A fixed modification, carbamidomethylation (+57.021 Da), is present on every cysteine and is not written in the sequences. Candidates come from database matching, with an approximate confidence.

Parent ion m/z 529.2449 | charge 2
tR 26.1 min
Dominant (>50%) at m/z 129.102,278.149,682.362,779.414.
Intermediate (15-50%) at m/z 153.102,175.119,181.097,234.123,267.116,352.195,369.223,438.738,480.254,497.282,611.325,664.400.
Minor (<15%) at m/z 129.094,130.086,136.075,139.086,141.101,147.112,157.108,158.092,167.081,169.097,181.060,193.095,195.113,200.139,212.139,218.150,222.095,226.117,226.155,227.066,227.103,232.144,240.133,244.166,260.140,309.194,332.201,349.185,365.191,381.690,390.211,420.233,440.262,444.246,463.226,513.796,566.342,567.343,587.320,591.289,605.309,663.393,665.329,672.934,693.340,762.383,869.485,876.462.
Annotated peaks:
y1 +R 175.119
y3 +PP 369.223
y4 +A 440.262
y5 +G 497.282
y6 +N 611.325
y7 +A 682.362
y8 +P 779.414
y8^2+ 390.211
y9 +P 876.462
y9^2+ 438.738
y1-H2O 157.108
y1-NH3 158.092
y3-NH3 352.195
y8-NH3 762.383
b2-H3PO4 181.097
b3-H3PO4 278.149
b4-H3PO4 349.185
b5-H3PO4 463.226
b7-H3PO4 591.289
p-H3PO4^2+ 480.254
int PA-CO 141.101
int PA 169.097
int PP 195.113
int GAP 226.117
Proposed sequence: T(+79.97)PPANGAPPR
Conf.: near certain
Modified residues: phosphorylation on T1
Molecular formula: C42H69N14O16P
Calculated monoisotopic mass: 1056.4754 Da
Mass error: -0.1 ppm
Intensity explained: 62%
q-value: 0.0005
Protein match: Proline-rich transmembrane protein 2 (Prrt2, E9PUL5)
Protein's organism: Mus musculus
Residues the ladder does not order: none

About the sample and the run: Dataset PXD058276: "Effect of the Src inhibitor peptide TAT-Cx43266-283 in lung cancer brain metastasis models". The sample material stems from Mus musculus. Digestion of the proteins employed trypsin. Run on Q Exactive.